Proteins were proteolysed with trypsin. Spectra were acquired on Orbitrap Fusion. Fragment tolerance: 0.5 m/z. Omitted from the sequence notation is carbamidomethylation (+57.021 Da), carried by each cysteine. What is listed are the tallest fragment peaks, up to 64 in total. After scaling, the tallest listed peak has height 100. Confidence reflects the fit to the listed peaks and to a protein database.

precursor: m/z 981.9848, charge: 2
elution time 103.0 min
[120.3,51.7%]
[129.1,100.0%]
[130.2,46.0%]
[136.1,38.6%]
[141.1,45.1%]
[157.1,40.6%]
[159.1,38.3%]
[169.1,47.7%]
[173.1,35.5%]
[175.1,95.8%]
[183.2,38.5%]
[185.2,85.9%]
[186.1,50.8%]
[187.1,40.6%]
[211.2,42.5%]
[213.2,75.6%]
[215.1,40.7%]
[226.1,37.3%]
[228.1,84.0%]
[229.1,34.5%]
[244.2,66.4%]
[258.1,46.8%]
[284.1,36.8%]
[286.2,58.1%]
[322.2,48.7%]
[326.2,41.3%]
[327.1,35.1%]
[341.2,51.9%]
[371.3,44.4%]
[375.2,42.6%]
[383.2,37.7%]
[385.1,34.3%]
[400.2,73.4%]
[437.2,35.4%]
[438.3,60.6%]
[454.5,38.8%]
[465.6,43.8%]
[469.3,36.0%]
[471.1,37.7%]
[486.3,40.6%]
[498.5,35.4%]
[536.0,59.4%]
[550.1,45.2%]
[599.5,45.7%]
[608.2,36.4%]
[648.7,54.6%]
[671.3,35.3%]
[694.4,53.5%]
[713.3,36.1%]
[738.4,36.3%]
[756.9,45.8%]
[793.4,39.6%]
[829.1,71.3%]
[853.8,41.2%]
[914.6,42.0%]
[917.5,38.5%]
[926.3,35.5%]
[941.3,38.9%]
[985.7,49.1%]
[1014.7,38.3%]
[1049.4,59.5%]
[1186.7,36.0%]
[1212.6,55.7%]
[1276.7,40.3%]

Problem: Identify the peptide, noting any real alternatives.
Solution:
1) VQGDVGMAGVAIDSILDM[Oxidation]R (very high)

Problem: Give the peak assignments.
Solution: y(1)-H2O (157.1) | y(1) (175.1) | b(2) (228.1) | y(2) (322.2) | b(4) (400.2) | y(3) (437.2) | y(4) (550.1) | y(9) (1049.4) | y(12) (1276.7)

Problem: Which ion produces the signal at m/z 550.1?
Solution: m/z 550.1 is assigned as y(4), that is, the last 4 residues (LDMR), charge 1+.

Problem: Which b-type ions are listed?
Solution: b2 and b4.

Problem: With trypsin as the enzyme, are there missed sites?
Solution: It has none.